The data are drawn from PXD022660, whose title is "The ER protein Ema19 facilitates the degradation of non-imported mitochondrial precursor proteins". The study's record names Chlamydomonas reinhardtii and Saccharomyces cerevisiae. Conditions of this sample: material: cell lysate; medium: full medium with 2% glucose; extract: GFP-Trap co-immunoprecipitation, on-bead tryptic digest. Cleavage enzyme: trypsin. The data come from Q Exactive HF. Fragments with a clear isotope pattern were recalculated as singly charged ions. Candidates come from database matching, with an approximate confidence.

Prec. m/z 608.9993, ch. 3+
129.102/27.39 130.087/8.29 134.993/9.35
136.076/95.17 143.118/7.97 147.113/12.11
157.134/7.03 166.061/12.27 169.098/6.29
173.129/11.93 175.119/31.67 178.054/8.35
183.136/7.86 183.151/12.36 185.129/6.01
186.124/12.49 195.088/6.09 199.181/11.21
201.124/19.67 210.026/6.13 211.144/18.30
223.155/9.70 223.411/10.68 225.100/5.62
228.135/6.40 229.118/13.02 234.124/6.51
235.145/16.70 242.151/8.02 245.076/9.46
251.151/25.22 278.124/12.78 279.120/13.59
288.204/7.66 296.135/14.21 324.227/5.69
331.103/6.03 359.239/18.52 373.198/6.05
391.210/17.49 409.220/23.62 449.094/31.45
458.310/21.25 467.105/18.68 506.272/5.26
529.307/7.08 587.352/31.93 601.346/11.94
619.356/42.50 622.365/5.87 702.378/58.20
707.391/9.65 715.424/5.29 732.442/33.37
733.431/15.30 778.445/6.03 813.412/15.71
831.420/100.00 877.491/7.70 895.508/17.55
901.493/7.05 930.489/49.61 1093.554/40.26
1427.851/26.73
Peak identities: {"y1": 175.119, "y2": 288.204, "y3": 359.239, "y4": 458.310, "y5": 587.352, "y6": 702.378, "y7": 831.420, "y8": 930.489, "y9": 1093.554, "b2": 195.088, "b3": 296.135, "b4": 409.220, "b5": 506.272, "b6": 619.356, "b7": 732.442, "b8": 895.508, "y7-H2O": 813.412, "b3-H2O": 278.124, "b4-H2O": 391.210, "b6-H2O": 601.346, "b8-H2O": 877.491, "int(AI-CO)": 157.134, "int(IP-CO)": 183.151, "int(AI)": 185.129, "int(VE-CO)": 201.124, "int(IP)": 211.144, "int(VE)": 229.118, "int(ED)": 245.076, "int(IPI)": 324.227, "imm(Y)": 136.076}
Possible identities:
- GHTIPIIYVEDEVAIR, 99%
PTMs: none
Theoretical neutral mass: 1823.9781 Da
Error: -1.1 ppm
Intensity explained: 66%
Bonds covered: 14 of 15
Residues the ladder does not order: G1-H2